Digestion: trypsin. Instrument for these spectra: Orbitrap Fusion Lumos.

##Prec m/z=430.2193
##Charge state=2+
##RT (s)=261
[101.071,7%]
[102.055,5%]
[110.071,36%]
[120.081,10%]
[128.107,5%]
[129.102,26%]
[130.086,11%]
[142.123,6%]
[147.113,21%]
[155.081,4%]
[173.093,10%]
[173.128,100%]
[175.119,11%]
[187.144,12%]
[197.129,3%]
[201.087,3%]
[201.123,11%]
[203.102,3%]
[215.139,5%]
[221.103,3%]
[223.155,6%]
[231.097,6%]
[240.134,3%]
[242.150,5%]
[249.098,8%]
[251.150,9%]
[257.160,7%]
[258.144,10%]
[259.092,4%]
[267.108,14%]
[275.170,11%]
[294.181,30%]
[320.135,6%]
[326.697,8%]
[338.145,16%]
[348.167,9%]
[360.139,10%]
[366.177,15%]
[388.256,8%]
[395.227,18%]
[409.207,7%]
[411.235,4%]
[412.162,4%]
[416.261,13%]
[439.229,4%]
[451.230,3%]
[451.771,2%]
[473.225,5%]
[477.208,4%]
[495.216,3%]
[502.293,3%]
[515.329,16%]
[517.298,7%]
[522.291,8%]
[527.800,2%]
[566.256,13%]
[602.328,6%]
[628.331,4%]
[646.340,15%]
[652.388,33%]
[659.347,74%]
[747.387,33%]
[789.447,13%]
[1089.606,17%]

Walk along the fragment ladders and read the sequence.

For precursor m/z 430.2193 and charge 2+: neutral mass 858.424 Da.

The y series is read from the C-terminus and starts from water plus a proton (19.018):
y1 147.113: +128.095 = K
y2 294.181: +147.068 = F
y3 409.207: +115.026 = D
y4 522.291: +113.084 = L/I
y5 659.347: +137.056 = H
Final y -> MH+: 200.08 = a gap that could be A + E

b series | from N-terminus | start H+ (1.007):
b2 201.087: +200.080 = a gap that could be A + E
b3 338.145: +137.058 = H
b4 451.230: +113.085 = L/I
b5 566.256: +115.026 = D
Remainder from the last b ion to MH+ minus water: 275.16 = a gap that could be F + K

These singly charged ions give only part of the sequence: (200.080 Da)HLDFK. Read L as L or I.

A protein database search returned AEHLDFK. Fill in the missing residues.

200.080: AE, 200.080 by calculation
The whole peptide comes to 858.424 Da, against 858.424 measured.

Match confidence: 98%
Annotation:
- 147.113: y1
- 294.181: y2
- 409.207: y3
- 522.291: y4
- 659.347: y5
- 201.087: b2
- 338.145: b3
- 451.230: b4
- 566.256: b5
- 129.102: y1-H2O
- 130.086: y1-NH3
- 320.135: b3-H2O
- 173.093: a2
- 366.177: int HLD
- 495.216: int EHLD
- 102.055: imm(E)
- 110.071: imm(H)
- 120.081: imm(F)